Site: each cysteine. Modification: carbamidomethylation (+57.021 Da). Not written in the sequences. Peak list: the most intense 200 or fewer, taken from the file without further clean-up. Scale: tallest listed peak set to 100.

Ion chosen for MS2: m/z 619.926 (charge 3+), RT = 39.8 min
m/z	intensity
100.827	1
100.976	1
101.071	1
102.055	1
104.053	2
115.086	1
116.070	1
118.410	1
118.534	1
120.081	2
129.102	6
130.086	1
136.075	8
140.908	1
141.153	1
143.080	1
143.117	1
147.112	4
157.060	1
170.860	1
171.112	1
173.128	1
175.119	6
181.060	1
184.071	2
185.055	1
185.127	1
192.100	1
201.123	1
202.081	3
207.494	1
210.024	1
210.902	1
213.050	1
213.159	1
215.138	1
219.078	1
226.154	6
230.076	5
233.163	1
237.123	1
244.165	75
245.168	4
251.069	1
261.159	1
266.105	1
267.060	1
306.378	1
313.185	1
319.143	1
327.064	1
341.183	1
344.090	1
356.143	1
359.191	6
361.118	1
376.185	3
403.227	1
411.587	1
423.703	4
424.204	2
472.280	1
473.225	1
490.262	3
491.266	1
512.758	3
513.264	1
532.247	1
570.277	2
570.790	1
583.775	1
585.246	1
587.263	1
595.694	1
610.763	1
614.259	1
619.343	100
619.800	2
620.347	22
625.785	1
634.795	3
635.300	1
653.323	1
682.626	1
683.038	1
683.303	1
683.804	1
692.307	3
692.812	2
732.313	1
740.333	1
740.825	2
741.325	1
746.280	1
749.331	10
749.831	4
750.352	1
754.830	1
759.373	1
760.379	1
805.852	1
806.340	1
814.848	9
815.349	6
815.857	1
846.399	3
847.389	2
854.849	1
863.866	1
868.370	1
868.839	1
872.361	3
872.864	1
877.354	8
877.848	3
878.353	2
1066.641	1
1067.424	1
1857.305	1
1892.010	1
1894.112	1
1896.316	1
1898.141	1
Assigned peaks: 102.055 immonium E | 104.053 immonium M | 136.075 immonium Y | 175.119 y1 | 202.081 a2 | 213.050 b2-NH3 | 230.076 b2 | 237.123 y4-NH3^2+ | 344.090 b3-NH3 | 361.118 b3 | 403.227 y3 | 490.262 y4 | 491.266 y4 isotope | 512.758 y8^2+ | 513.264 y8^2+ isotope | 570.277 y9^2+ | 625.785 y10-H2O^2+ | 634.795 y10^2+ | 635.300 y10^2+ isotope | 653.323 y5 | 683.303 y11-H2O^2+ | 683.804 y11-H2O^2+ isotope | 692.307 y11^2+ | 692.812 y11^2+ isotope | 749.331 y12^2+ | 749.831 y12^2+ isotope | 805.852 y13-H2O^2+ | 806.340 y13-NH3^2+ | 814.848 y13^2+ | 815.349 y13^2+ isotope | 815.857 y13^2+ 2nd isotope | 872.361 y14^2+ | 872.864 y14^2+ isotope
Matches:
* NDMNDEDRNTYSLDR | 99%
Modified residues: none
Chemical formula: C72H112N24O32S
Theoretical neutral mass: 1856.7595 Da
Explained intensity: 22%
Bond coverage: 11 of 14
Protein match: C3H1-type domain-containing protein (AXG93_3661s1340, A0A176VJI4)
Organism: Marchantia polymorpha

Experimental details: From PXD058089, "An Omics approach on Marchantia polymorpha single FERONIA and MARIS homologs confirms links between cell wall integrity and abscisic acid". Origin (species): Marchantia polymorpha. The sample: run type: fraction series; material: thallus with rhizoids; pooled conditions: Tak-1, Tak-2, Mpfer-1, Mpmri-1; extract: strong cation exchange fractionation; fraction: SCX fraction 5. The proteins underwent trypsin digestion. Spectra were acquired by HCD fragmentation; the instrument was Q Exactive Plus.